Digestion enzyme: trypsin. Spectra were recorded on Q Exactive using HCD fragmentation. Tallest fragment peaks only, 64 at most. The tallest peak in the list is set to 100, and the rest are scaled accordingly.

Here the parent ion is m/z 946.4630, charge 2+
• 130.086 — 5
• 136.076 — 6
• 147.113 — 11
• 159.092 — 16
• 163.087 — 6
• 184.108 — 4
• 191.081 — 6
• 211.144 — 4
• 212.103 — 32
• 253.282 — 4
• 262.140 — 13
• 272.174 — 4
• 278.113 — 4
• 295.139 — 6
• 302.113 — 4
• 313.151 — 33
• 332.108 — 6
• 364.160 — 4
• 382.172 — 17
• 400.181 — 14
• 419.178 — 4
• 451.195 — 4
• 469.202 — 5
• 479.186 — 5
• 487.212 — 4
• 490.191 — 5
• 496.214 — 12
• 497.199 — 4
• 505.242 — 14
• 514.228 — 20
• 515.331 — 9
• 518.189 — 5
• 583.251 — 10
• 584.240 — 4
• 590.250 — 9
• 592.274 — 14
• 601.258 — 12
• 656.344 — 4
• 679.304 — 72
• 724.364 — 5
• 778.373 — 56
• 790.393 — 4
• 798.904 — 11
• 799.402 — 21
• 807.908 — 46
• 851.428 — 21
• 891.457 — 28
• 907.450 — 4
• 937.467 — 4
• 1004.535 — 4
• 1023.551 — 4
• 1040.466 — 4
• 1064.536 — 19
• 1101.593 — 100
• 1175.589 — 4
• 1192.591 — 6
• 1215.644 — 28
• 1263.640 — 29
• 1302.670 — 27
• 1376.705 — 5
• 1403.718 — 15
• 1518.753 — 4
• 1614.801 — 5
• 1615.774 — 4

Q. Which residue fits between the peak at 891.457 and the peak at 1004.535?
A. Gap of 113.078 observed, consistent with residue mass 113.084 for leucine or isoleucine (L/I).

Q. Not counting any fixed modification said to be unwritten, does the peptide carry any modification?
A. Yes. Modification(s): carbamylation on the N-terminus.

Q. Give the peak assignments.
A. y1+ +K = 147.113; y2+ +D = 262.140; y4+ +GW = 505.242; y5+ +S = 592.274; y6+ +S = 679.304; y7+ +V = 778.373; y8+ +I = 891.457; y9+ +I = 1004.535; y10+ +P = 1101.593; y11+ +N = 1215.644; y12+ +S = 1302.670; y13+ +T = 1403.718; y15+ +PN = 1614.801; y15++ = 807.908; y16++ +S = 851.428; b1+ +[+43.0058]-F = 191.081; b2+ +S = 278.113; b5+ +PNT = 590.250; y1-NH3+ = 130.086; y15-H2O++ = 798.904; y15-NH3++ = 799.402; a1+ = 163.087; precursor-H2O++ = 937.467; int(PN-CO) = 184.108; int(PI) = 211.144; int(PN) = 212.103; int(PNT-H2O) = 295.139; int(WD) = 302.113; int(PNT) = 313.151; int(SPNT) = 400.181; int(PNTSN) = 514.228; Imm-W = 159.092

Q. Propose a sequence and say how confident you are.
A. [+43.0058]-FSPNTSNPIIVSSGWDK
Chance of being right: 85%